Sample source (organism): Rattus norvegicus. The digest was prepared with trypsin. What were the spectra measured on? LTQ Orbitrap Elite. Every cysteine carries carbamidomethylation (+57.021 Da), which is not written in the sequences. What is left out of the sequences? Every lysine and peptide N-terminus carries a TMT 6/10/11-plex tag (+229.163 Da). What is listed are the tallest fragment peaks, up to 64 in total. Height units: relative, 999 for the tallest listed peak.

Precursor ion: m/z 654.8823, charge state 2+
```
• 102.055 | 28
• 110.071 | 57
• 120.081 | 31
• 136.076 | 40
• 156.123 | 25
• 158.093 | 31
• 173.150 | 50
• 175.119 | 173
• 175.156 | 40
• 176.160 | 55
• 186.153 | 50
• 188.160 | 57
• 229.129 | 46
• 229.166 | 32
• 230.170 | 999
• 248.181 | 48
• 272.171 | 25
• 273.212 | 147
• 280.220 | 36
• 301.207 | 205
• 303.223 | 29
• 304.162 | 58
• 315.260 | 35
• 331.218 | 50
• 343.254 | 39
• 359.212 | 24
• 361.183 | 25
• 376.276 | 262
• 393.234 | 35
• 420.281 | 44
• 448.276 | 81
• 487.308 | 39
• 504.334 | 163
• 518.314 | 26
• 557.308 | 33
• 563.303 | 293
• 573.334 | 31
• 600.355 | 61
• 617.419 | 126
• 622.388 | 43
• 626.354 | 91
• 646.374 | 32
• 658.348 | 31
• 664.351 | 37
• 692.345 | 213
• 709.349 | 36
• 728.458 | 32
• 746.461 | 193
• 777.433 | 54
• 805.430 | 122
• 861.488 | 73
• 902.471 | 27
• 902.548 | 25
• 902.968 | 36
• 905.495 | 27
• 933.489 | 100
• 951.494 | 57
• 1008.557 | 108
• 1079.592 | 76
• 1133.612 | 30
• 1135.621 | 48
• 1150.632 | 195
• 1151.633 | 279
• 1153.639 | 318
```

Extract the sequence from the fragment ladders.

A precursor at m/z 654.8823 with charge 2+ means a neutral mass of 1307.750 Da.

Here is the y series, read from the C-terminus and starting from water plus a proton (19.018):
y1 376.276: +357.258 = K(+229.16)
y2 504.334: +128.058 = Q
y3 617.419: +113.085 = L/I
y4 746.461: +129.042 = E
y5 861.488: +115.027 = D
y6 1008.557: +147.069 = F
From the last y ion to the intact peptide (MH+): 300.20 = A with the terminal +229.16

b series, read from the N-terminus, starting from a proton (1.007):
b1 301.207: +300.200 = A with the terminal +229.16
b2 448.276: +147.069 = F
b3 563.303: +115.027 = D
b4 692.345: +129.042 = E
b5 805.430: +113.085 = L/I
b6 933.489: +128.059 = Q
Delta (MH+ - H2O - last b): 357.26 = K(+229.16)

The peptide comes out as AFDELQK, calculated mass 1307.749 Da. Telling L from I takes more than these masses.

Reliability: secure, 99%
Annotated peaks: 102.06 imm(E), 120.08 imm(F), 230.17 cleaved tag, 273.21 a1, 301.21 b1, 376.28 y1, 420.28 a2, 448.28 b2, 487.31 y2-NH3, 504.33 y2, 563.30 b3, 617.42 y3, 646.37 p-NH3++, 664.35 a4, 692.35 b4, 728.46 y4-H2O, 746.46 y4, 777.43 a5, 805.43 b5, 861.49 y5, 905.50 a6, 933.49 b6, 1008.56 y6